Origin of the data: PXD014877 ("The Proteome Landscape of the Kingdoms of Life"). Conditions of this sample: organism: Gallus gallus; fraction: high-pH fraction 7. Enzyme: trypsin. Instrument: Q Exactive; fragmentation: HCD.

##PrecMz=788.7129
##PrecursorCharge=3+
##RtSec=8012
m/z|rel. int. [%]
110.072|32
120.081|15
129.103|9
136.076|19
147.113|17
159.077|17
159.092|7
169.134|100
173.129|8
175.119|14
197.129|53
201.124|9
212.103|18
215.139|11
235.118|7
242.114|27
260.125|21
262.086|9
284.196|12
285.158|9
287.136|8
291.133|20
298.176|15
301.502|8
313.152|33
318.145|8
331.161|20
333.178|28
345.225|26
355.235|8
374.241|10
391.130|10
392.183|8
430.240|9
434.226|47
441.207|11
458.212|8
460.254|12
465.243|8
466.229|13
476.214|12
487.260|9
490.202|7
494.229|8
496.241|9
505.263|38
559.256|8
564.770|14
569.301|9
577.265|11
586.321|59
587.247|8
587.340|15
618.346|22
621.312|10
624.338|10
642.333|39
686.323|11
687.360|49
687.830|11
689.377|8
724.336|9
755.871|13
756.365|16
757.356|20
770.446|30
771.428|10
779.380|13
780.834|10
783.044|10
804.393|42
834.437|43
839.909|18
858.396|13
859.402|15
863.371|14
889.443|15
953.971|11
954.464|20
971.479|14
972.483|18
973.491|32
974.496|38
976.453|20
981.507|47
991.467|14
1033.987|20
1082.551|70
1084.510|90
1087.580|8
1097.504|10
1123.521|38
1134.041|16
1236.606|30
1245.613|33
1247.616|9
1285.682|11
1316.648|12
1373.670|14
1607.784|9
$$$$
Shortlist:
1. PVTC(cam)EVAPHHLFLC(cam)QDDLGR 0.99
Mods: carbamidomethylation on C4 and carbamidomethylation on C14
Formula: C102H158N30O31S2
Calculated mass: 2363.1151 Da
Explained intensity: 38%
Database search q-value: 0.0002
Protein: Multifunctional protein CAD (CAD, A0A8V0Y085)
Residues: 1733-1752
Observed mass: 2363.117 Da
Order taken from the database: C14-D16, L18-G19
Peak assignments:
  110.072 imm H
  120.081 imm F
  169.134 a_2
  175.119 y_1
  197.129 b_2
  298.176 b_3
  345.225 y_3
  391.130 internal-TC(cam)E
  458.212 b_4
  460.254 y_4
  496.241 b_9^2
  559.256 a_5
  564.770 b_10^2
  587.247 b_5
  621.312 b_11^2
  686.323 b_6
  755.871 y_12^2
  756.365 y_19^3
  757.356 b_7
  783.044 precursor-NH3^3
  804.393 y_13^2
  839.909 y_14^2
  863.371 y_7
  889.443 y_15^2
  953.971 y_16^2
  976.453 y_8
  991.467 b_9
  1033.987 y_17^2
  1084.510 y_18^2
  1123.521 y_9
  1134.041 y_19^2
  1236.606 y_10
  1373.670 y_11
  1607.784 y_13